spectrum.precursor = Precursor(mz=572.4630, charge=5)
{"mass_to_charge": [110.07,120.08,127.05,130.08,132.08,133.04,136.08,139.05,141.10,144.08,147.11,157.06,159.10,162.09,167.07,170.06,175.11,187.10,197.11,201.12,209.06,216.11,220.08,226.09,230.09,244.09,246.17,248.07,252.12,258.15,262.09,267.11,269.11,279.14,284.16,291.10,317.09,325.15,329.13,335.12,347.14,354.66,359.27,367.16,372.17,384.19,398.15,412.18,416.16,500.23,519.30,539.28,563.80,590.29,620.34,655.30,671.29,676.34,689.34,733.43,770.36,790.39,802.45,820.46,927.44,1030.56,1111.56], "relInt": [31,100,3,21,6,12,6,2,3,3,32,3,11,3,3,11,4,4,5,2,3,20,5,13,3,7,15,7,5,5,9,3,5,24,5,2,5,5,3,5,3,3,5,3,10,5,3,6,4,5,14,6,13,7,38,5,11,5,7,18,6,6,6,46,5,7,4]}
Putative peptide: [+57.0215]-WQQGNVFSC[+57.0215]SVMHEALHNHYTQK, favoured, 75%
Observed mass: 2857.279 Da
Explained peaks: 110.07 = imm. H | 120.08 = imm. F | 130.08 = y1-17 | 136.08 = imm. Y | 147.11 = y1 | 216.11 = a1 | 258.15 = y2-17 | 267.11 = internal HE | 269.11 = internal MH | 329.13 = internal C[+57.0215]SV-18 | 347.14 = internal C[+57.0215]SV | 372.17 = b2 | 398.15 = internal MHE | 500.23 = b3 | 539.28 = y4 | 671.29 = b5 | 676.34 = y5 | 689.34 = y11^2+ | 770.36 = b6 | 790.39 = y6 | 927.44 = y7 | 1111.56 = y9

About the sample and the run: The analysed material came from Homo sapiens. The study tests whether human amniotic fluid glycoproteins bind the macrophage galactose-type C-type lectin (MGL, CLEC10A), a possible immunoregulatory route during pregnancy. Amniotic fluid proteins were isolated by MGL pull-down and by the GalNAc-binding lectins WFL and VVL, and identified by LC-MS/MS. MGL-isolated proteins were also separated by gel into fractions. Lectin (MGL, WFL, VVL) pull-down from amniotic fluid; TCEP reduction, MMTS alkylation, trypsin digestion; Evosep One with PepSep C18 column (44 or 88 min gradient); Orbitrap Exploris 480, positive mode, DDA top 40, HCD. Recorded for this sample: material: amniotic fluid. Protease used: trypsin. Data were collected on Orbitrap Exploris 480.